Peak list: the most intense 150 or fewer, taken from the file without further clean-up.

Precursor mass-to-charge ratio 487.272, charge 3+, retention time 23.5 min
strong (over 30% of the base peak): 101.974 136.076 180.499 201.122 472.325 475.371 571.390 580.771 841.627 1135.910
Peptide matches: {"AYAQNGANVVLLAR": 0.60}
Neutral mass: 1458.794 Da
What each peak is: 472.325: y4, 571.390: y5, 136.076: Imm-Y

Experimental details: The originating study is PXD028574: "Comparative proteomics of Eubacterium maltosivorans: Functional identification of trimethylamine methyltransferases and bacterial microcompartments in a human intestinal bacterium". Sample organism: Eubacterium maltosivorans. Recorded for this sample: material: cells; medium: basal medium with 2.5 g/L peptone and 2.5 g/L yeast extract; treatment: carnitine; dose: 20 mM; time: late exponential phase. Peptides were generated by digestion with trypsin. Fragmentation by HCD; spectra measured on Orbitrap Exploris 480.